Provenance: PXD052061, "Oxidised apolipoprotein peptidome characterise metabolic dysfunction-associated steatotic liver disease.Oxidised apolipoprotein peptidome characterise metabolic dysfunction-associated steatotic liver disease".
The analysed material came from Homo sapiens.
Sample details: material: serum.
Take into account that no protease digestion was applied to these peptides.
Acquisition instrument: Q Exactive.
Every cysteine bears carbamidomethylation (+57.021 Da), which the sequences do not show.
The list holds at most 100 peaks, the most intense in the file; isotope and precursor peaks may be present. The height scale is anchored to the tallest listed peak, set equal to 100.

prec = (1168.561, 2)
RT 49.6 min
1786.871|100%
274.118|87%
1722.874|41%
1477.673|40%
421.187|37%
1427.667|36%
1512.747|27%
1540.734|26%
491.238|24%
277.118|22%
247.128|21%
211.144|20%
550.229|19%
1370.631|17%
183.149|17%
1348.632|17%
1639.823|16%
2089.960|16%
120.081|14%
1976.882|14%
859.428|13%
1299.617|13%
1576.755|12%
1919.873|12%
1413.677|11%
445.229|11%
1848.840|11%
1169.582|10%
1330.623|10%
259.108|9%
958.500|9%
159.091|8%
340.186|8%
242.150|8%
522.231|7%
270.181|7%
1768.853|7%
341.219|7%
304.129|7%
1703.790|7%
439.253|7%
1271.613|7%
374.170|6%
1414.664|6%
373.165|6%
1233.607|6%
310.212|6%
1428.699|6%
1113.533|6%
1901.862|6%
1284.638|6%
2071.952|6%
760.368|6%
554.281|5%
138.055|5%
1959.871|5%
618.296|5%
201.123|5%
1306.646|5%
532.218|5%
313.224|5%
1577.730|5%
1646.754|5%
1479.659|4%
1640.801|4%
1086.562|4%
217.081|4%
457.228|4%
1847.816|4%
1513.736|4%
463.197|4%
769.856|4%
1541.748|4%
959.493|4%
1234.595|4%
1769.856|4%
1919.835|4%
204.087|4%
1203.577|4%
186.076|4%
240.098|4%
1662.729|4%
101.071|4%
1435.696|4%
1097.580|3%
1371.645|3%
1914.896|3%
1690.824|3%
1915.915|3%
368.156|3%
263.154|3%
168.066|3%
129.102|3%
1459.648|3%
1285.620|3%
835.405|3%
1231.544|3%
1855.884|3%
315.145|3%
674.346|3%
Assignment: SWFEPLVEDM[Oxidation]QRQWAGLVE
Confidence: 0.90
Alternatives: none found
PTMs: oxidation on M10 | Elemental formula: C106H154N26O32S | Theoretical neutral mass: 2335.0943 Da | Bonds covered: 14 of 18 | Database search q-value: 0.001 | Species: Homo sapiens | Observed mass: 2335.107 Da | Order not shown by the fragments: S1-W2, P5-L6, R12-Q13, V18-E19
Identified fragments: 101.071 immonium Q, 120.081 immonium F, 159.091 immonium W, 183.149 int. PL-CO, 211.144 int. PL, 242.150 int. AGL, 247.128 y2, 259.108 int. FE-H2O, 270.181 int. GLV, 274.118 b2, 277.118 int. FE, 310.212 int. PLV, 315.145 int. QW, 340.186 int. EPL, 341.219 int. AGLV, 374.170 int. FEP, 421.187 b3, 439.253 int. EPLV, 457.228 int. LVED, 463.197 int. WFE, 522.231 a4, 532.218 b4-H2O, 550.229 b4, 554.281 int. PLVED, 674.346 y6, 760.368 b6, 859.428 b7, 958.500 y8, 1086.562 y9, 1233.607 y10, 1284.638 y11-CH4SO, 1330.623 y11-H2O, 1348.632 y11, 1413.677 y12-CH4SO, 1459.648 y12-H2O, 1477.673 y12, 1512.747 y13-CH4SO, 1576.755 y13, 1662.729 b13, 1722.874 y15-CH4SO, 1768.853 y15-H2O, 1769.856 y15-H2O M+1, 1786.871 y15, 1848.840 b14, 1855.884 b15-CH4SO, 1901.862 b15-H2O, 1919.873 b15, 1959.871 b16-NH3, 1976.882 b16, 2071.952 b17-H2O, 2089.960 b17